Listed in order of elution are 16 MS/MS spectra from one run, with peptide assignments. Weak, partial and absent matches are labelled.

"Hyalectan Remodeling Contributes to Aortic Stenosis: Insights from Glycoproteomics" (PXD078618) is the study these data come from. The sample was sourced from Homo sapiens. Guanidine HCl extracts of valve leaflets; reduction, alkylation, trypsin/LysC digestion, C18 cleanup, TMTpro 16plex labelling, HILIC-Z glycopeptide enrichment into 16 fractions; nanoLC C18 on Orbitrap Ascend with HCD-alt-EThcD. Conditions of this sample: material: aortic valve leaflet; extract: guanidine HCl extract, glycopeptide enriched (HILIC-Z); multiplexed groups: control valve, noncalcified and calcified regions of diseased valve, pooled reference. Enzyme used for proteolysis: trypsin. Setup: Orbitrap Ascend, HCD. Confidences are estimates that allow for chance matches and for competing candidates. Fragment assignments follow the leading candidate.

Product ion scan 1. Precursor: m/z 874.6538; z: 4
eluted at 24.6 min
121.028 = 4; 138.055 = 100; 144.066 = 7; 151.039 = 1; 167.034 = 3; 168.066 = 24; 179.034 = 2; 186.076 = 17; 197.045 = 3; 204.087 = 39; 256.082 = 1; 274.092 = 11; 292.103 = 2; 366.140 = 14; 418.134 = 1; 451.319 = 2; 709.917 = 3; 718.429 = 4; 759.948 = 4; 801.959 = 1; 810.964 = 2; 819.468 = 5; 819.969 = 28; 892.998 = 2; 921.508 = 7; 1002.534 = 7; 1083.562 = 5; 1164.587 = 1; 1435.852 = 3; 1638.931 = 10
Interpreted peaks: no assignments
Peptide candidates: none found

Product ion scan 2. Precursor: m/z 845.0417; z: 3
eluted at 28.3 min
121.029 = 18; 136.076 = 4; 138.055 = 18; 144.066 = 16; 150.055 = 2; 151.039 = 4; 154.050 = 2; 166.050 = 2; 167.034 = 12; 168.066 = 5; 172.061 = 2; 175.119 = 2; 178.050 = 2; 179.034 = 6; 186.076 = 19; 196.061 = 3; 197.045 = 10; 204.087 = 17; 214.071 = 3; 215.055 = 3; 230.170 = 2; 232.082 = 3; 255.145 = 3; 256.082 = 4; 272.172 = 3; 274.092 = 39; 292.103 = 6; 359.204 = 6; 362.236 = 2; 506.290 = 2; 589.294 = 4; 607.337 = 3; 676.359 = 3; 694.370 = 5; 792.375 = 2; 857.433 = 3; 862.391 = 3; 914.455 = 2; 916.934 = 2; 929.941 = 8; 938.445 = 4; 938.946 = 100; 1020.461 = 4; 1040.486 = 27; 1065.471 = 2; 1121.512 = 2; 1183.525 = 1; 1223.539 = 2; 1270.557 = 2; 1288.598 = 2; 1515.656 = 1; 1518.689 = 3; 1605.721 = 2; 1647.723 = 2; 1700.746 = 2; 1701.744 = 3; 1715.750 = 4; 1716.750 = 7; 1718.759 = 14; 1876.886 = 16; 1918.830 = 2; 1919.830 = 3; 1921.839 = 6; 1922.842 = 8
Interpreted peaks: 136.076 Y immonium, 138.055 HexNAc fragment oxonium, 144.066 HexNAc fragment oxonium, 168.066 HexNAc-2H2O oxonium, 175.119 y1, 186.076 HexNAc-H2O oxonium, 204.087 HexNAc oxonium, 255.145 y2-NH3, 272.172 y2, 274.092 NeuAc-H2O oxonium, 292.103 NeuAc oxonium, 359.204 y3, 362.236 b1, 506.290 b3, 589.294 y5, 607.337 b4, 676.359 b5-H2O, 694.370 b5, 857.433 b6, 862.391 y8, 914.455 b7, 938.946 Y0++, 1020.461 y10, 1040.486 Y1++, 1183.525 y11, 1270.557 y12, 1288.598 b11, 1515.656 y15, 1518.689 b13, 1605.721 b14, 1876.886 Y0
Peptide candidates:
  (+304.21)-GGSTSYGTGSETESPR, carrying O-linked sugar of composition HexNAc1Hex1NeuAc1 (+656.228 Da) at an undetermined site - 0.90

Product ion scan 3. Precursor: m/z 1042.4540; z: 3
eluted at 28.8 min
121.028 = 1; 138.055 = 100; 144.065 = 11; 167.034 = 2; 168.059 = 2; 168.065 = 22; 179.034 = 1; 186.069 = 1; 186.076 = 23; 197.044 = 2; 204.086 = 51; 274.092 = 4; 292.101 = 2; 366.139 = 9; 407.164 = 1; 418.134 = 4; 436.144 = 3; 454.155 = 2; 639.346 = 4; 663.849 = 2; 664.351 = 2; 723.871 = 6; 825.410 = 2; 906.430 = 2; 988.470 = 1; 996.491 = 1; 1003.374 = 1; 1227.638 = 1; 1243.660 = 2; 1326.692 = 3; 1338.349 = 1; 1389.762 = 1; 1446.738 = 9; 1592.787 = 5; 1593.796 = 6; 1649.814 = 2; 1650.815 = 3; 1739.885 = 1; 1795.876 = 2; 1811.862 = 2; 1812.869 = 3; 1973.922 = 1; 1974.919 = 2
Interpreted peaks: no assignments
Peptide candidates: none found

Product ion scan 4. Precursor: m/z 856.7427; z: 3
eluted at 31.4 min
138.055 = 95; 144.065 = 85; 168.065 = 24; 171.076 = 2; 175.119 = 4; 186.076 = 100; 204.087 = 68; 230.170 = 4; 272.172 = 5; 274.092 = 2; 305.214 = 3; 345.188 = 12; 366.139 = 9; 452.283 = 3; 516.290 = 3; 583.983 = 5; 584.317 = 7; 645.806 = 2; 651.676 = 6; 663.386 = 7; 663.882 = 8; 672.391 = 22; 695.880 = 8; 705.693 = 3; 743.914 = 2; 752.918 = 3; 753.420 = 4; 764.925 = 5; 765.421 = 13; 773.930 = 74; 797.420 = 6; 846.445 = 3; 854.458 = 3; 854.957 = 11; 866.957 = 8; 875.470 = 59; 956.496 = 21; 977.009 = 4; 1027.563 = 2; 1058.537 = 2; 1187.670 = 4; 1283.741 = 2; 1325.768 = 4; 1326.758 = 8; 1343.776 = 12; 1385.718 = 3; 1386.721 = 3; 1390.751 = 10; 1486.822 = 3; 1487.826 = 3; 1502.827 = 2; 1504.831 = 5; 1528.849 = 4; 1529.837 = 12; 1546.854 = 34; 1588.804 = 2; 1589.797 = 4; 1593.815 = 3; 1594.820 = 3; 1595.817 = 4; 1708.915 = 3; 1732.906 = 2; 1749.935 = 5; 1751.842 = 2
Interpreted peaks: 138.055 HexNAc fragment oxonium, 144.065 HexNAc fragment oxonium, 168.065 HexNAc-2H2O oxonium, 175.119 y1, 186.076 HexNAc-H2O oxonium, 204.087 HexNAc oxonium, 272.172 y2, 274.092 NeuAc-H2O oxonium, 305.214 whole tag, 366.139 HexHexNAc oxonium, 452.283 b1, 516.290 Y1+++, 672.391 Y0++, 773.930 Y1++, 875.470 y7-NH3, 1343.776 Y0, 1546.854 Y1
Peptide candidates:
  (+304.21)-FYTTVRPR + O-linked sugar of composition HexNAc3Hex2NeuAc1 (+1224.439 Da) (site open) - 0.90

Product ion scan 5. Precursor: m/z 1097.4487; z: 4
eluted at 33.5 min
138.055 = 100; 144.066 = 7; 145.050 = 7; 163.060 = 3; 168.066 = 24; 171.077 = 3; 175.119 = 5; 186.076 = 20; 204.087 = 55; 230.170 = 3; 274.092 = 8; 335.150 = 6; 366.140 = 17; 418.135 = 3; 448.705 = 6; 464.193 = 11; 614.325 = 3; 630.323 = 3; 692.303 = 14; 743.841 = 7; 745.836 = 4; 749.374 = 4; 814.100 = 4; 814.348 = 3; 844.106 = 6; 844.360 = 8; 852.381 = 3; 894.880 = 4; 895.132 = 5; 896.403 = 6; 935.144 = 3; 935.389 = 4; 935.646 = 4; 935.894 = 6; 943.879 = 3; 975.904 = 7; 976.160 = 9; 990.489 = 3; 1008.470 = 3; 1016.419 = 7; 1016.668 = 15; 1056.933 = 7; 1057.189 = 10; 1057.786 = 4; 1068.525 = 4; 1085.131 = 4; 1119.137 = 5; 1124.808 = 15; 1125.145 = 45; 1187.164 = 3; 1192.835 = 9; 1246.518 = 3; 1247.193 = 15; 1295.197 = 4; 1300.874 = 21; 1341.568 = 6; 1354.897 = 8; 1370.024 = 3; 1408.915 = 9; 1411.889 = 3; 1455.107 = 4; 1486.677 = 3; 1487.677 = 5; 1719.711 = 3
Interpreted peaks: 138.055 HexNAc fragment oxonium, 144.066 HexNAc fragment oxonium, 168.066 HexNAc-2H2O oxonium, 175.119 y1, 186.076 HexNAc-H2O oxonium, 204.087 HexNAc oxonium, 335.150 y2, 366.140 HexHexNAc oxonium, 448.705 b4++, 464.193 y3, 692.303 y5, 743.841 b10++, 896.403 b4, 935.144 Y3++++, 935.389 Y3++++ iso1, 935.646 Y3++++ iso2, 935.894 Y3++++ iso3, 1056.933 y17-NH3++, 1124.808 Y1+++, 1125.145 Y1+++ iso1, 1246.518 Y3+++, 1486.677 b10, 1487.677 b10 iso1
Peptide candidates:
  (+304.21)-C(+57.02)RC(+57.02)DSGFALDSEERNC(+57.02)TDIDEC(+57.02)R plus an N-glycan near 1216 Da; its composition is open, taking the precursor as the M+1 isotope peak - 0.90

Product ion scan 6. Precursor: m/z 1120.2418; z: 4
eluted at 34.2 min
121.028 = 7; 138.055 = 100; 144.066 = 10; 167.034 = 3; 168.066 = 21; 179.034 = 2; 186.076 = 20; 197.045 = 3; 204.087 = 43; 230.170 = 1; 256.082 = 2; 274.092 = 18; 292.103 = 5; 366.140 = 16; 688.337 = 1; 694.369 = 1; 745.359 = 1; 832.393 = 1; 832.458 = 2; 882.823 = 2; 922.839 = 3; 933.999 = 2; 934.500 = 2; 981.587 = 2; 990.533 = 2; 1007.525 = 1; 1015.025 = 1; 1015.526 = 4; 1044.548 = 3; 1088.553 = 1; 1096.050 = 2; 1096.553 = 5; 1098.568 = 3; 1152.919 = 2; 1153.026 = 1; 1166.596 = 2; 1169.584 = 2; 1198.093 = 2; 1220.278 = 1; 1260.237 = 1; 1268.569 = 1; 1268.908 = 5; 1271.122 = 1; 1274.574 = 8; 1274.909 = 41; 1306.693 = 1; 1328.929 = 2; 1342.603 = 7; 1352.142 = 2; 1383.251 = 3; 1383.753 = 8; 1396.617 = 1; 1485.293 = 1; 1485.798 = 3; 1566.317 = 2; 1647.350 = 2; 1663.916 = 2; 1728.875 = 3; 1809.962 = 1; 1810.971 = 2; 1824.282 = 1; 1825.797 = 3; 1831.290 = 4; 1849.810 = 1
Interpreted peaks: no assignments
Peptide candidates: no peptide assigned

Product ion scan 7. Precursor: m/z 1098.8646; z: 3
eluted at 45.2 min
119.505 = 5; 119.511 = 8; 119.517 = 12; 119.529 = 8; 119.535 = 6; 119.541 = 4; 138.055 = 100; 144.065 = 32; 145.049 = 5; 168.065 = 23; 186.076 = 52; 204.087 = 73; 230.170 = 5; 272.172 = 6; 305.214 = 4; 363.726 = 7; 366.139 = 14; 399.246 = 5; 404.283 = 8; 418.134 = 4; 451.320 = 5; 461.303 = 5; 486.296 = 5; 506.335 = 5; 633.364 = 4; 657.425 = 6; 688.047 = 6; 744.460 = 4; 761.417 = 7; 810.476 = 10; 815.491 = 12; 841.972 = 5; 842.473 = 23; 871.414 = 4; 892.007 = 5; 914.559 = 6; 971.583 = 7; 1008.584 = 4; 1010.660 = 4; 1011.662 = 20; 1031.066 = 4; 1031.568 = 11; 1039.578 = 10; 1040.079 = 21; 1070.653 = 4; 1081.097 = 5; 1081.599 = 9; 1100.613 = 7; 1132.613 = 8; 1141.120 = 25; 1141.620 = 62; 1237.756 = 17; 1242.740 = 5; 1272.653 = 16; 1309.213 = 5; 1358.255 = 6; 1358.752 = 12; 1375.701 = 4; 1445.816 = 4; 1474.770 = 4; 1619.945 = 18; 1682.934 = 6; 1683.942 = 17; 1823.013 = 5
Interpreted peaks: 138.055 HexNAc fragment oxonium, 144.065 HexNAc fragment oxonium, 168.065 HexNAc-2H2O oxonium, 186.076 HexNAc-H2O oxonium, 204.087 HexNAc oxonium, 305.214 whole tag, 366.139 HexHexNAc oxonium, 451.320 y1, 633.364 b3, 1039.578 Y0++, 1040.079 Y0++ iso1, 1141.120 Y1++, 1141.620 Y1++ iso1, 1272.653 b8, 1445.816 y10
Peptide candidates:
  (+304.21)-GRDIYTFDGALN(+1216.42)K(+304.21) - 0.90

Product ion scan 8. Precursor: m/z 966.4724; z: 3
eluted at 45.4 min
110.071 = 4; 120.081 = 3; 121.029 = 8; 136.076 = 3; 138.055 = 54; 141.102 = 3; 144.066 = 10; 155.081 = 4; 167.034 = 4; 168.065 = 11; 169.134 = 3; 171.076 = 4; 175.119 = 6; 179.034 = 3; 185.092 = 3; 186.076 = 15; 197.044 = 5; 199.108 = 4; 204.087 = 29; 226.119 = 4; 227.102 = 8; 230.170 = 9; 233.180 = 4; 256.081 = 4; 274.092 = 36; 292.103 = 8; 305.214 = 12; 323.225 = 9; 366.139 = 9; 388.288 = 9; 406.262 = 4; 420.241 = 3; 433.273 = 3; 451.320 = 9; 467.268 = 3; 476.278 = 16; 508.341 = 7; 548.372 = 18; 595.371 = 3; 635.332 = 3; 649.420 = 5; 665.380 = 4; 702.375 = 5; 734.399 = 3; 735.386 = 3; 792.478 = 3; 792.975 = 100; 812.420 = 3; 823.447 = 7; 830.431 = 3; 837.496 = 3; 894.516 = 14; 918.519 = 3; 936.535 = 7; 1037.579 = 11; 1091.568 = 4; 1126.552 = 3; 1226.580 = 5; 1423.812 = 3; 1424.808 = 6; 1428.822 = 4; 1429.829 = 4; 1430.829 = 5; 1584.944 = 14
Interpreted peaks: 138.055 HexNAc fragment oxonium, 144.066 HexNAc fragment oxonium, 168.065 HexNAc-2H2O oxonium, 186.076 HexNAc-H2O oxonium, 199.108 internal-TP, 204.087 HexNAc oxonium, 274.092 NeuAc-H2O oxonium, 292.103 NeuAc oxonium, 305.214 whole tag, 366.139 HexHexNAc oxonium, 406.262 b1, 451.320 y1, 548.372 y2, 649.420 y3, 665.380 b4, 792.975 Y0++, 823.447 b6, 894.516 Y1++, 918.519 b7-H2O, 936.535 b7, 1037.579 b8, 1584.944 Y0
Peptide candidates:
  (+304.21)-TTSAGTITPK(+304.21), carrying O-linked sugar of composition HexNAc2Hex2NeuAc2 (+1312.455 Da) at an undetermined site - 0.90

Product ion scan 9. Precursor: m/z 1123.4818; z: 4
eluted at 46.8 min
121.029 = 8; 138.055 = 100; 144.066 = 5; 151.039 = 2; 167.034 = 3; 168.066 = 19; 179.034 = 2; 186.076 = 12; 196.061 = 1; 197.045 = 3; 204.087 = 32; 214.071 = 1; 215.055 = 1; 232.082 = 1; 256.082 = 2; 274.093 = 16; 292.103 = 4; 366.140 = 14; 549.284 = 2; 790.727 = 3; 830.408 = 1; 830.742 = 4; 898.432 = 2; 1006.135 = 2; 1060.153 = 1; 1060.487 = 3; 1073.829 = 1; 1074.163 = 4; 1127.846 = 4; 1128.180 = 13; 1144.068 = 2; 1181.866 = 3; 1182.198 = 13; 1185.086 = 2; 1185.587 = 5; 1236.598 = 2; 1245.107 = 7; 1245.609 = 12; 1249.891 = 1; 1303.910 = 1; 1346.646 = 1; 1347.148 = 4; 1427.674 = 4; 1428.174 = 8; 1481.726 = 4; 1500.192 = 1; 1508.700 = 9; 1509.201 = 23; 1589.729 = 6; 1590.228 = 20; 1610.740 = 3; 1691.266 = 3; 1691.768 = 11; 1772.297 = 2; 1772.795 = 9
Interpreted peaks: no assignments
Peptide candidates: none found

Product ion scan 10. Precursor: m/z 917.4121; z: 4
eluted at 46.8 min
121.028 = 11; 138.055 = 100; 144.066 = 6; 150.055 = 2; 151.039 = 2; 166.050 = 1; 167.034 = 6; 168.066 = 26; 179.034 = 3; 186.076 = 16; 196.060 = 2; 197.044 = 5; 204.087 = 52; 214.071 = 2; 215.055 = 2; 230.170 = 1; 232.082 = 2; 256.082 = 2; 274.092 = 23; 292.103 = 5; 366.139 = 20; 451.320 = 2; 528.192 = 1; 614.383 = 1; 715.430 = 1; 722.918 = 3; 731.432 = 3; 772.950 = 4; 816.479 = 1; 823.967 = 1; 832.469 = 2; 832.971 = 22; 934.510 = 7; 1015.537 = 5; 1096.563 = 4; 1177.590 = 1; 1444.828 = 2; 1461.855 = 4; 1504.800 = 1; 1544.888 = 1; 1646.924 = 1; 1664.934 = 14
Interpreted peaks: 138.055 HexNAc fragment oxonium, 144.066 HexNAc fragment oxonium, 168.066 HexNAc-2H2O oxonium, 186.076 HexNAc-H2O oxonium, 204.087 HexNAc oxonium, 274.092 NeuAc-H2O oxonium, 292.103 NeuAc oxonium, 366.139 HexHexNAc oxonium, 451.320 y1, 528.192 Hex2HexNAc oxonium, 614.383 y2, 715.430 y3, 731.432 Y0++, 816.479 y4, 832.971 Y1++, 934.510 Y2++, 1015.537 Y3++, 1096.563 Y4++, 1177.590 Y5++, 1461.855 Y0, 1664.934 Y1
Peptide candidates:
  (+304.21)-NN(+2204.77)LTTYK(+304.21) - 0.90

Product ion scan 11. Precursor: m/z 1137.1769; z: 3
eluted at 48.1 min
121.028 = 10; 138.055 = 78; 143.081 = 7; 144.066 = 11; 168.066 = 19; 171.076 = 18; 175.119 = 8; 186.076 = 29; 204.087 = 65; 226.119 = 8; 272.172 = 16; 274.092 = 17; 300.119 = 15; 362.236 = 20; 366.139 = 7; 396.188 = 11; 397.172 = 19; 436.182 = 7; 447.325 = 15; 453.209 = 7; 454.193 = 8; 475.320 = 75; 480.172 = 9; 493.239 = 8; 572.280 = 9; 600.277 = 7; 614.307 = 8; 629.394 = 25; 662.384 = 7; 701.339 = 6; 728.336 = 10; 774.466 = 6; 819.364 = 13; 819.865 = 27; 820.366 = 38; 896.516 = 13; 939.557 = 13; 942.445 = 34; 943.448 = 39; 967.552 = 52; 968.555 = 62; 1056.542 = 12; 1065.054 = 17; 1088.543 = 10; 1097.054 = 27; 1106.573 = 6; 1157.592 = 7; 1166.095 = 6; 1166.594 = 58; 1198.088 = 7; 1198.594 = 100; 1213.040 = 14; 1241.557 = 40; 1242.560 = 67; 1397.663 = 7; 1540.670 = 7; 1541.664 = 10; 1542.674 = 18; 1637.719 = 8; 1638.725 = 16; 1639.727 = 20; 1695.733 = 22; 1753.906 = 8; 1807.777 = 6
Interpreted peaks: no assignments
Peptide candidates: no confident match

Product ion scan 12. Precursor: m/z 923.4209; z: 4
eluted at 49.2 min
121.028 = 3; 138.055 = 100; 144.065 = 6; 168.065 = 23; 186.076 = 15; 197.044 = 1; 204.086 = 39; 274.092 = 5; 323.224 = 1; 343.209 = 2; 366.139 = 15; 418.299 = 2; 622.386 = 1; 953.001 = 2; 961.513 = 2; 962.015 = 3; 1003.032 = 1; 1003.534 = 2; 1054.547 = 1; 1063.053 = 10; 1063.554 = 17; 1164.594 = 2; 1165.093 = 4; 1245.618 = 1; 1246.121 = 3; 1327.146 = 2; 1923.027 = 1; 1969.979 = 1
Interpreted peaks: 138.055 HexNAc fragment oxonium, 144.065 HexNAc fragment oxonium, 168.065 HexNAc-2H2O oxonium, 186.076 HexNAc-H2O oxonium, 204.086 HexNAc oxonium, 343.209 y3, 366.139 HexHexNAc oxonium, 418.299 b1, 622.386 b3, 961.513 Y0++, 962.015 Y0++ iso1, 1063.053 Y1++, 1063.554 Y1++ iso1, 1164.594 Y2++, 1165.093 Y2++ iso1, 1245.618 Y3++, 1246.121 Y3++ iso1
Peptide candidates:
  (+304.21)-LGFLGNQSQGC(+57.02)LPAR carrying about 1769 Da of N-glycan of unsettled composition - 0.90

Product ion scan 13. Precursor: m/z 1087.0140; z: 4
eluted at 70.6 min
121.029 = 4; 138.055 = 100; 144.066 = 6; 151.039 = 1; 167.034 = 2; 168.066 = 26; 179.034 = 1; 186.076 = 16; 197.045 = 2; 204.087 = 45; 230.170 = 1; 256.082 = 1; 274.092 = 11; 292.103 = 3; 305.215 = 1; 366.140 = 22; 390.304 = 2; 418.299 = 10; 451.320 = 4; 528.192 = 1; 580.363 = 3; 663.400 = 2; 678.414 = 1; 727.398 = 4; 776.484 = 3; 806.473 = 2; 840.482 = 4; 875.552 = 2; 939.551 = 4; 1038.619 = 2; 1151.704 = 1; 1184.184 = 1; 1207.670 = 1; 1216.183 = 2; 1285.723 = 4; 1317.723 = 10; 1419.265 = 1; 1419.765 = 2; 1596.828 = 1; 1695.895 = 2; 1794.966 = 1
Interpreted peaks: 138.055 HexNAc fragment oxonium, 144.066 HexNAc fragment oxonium, 168.066 HexNAc-2H2O oxonium, 186.076 HexNAc-H2O oxonium, 204.087 HexNAc oxonium, 274.092 NeuAc-H2O oxonium, 292.103 NeuAc oxonium, 305.215 whole tag, 366.140 HexHexNAc oxonium, 390.304 a1, 418.299 b1, 451.320 y1, 528.192 Hex2HexNAc oxonium, 580.363 y2, 663.400 y3-CH4SO, 678.414 b3, 727.398 y3, 776.484 y4-CH4SO, 806.473 b4, 840.482 y4, 875.552 y5-CH4SO, 939.551 y5, 1038.619 y6, 1151.704 y7, 1216.183 Y0++, 1317.723 Y1++, 1419.265 Y2++, 1419.765 Y2++ iso1
Peptide candidates:
  (+304.21)-LPYQGN(+1913.68)ATMLVVLM(+15.99)EK(+304.21) - 0.90

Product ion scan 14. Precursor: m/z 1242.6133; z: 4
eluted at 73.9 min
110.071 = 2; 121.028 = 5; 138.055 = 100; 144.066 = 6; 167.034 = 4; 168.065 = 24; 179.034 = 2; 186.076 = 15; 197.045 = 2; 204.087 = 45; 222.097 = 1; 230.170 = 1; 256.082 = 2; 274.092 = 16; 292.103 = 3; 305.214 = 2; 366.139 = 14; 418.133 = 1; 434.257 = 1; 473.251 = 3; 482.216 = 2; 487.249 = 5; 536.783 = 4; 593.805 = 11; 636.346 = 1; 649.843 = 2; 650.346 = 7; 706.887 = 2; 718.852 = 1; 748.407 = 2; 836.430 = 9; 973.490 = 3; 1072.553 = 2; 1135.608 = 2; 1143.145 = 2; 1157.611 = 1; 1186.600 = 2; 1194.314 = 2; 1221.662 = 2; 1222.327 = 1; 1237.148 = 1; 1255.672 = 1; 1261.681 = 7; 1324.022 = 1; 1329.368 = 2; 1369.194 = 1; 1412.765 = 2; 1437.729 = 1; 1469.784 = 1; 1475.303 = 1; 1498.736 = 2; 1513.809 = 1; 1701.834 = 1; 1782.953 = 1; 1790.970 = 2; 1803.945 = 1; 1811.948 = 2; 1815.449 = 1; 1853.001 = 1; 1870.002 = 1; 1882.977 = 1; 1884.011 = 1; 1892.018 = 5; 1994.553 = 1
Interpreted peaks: 110.071 H immonium, 138.055 HexNAc fragment oxonium, 144.066 HexNAc fragment oxonium, 168.065 HexNAc-2H2O oxonium, 186.076 HexNAc-H2O oxonium, 204.087 HexNAc oxonium, 274.092 NeuAc-H2O oxonium, 292.103 NeuAc oxonium, 305.214 whole tag, 366.139 HexHexNAc oxonium, 434.257 b1, 482.216 y3, 487.249 b6++, 536.783 b7++, 593.805 b8++, 650.346 b9++, 706.887 b10++, 748.407 b11-H2O++, 836.430 b5, 973.490 b6, 1072.553 b7, 1143.145 b15++, 1186.600 b8, 1261.681 Y1+++, 1329.368 Y2+++, 1412.765 b10, 1513.809 b11, 1853.001 b14, 1892.018 Y1++
Peptide candidates:
  (+304.21)-ESVTDHVNLITPLEK(+304.21)PLQN(+1386.49)FTLC(+57.02)FR as its M+1 isotope - 0.90

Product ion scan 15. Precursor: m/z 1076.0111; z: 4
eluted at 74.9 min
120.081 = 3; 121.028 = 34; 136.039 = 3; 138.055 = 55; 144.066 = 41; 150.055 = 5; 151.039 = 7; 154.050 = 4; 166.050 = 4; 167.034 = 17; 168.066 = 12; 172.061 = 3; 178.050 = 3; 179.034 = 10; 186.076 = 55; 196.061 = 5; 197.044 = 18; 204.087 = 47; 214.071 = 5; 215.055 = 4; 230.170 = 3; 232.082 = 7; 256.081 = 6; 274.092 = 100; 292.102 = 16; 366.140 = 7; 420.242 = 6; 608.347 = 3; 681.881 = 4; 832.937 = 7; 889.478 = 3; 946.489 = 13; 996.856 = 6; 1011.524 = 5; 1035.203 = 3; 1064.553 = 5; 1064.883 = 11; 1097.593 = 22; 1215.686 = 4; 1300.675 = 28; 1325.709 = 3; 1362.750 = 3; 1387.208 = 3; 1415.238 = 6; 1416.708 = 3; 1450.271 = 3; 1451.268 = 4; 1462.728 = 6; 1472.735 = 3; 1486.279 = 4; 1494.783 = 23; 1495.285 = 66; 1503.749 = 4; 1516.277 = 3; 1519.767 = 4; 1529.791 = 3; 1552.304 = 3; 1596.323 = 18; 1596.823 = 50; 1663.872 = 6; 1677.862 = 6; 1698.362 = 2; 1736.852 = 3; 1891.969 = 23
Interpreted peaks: no assignments
Peptide candidates: unidentified

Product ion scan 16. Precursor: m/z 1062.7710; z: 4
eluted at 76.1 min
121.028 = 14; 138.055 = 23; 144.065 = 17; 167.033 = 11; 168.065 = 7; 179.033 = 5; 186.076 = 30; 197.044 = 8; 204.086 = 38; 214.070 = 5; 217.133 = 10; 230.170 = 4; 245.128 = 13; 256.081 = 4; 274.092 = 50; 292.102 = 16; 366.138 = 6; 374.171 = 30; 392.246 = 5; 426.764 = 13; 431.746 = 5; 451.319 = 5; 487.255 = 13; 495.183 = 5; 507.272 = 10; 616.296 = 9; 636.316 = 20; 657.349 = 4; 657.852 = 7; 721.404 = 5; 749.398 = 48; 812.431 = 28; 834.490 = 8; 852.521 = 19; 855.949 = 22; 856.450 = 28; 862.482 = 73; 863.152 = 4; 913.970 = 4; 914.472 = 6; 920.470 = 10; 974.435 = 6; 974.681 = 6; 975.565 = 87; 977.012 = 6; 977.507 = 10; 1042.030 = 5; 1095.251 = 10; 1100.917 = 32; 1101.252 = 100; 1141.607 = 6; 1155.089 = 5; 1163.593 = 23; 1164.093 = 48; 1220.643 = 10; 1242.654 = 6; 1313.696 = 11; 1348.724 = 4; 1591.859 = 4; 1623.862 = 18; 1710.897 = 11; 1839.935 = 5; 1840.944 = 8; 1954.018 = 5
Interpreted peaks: no assignments
Peptide candidates: unassigned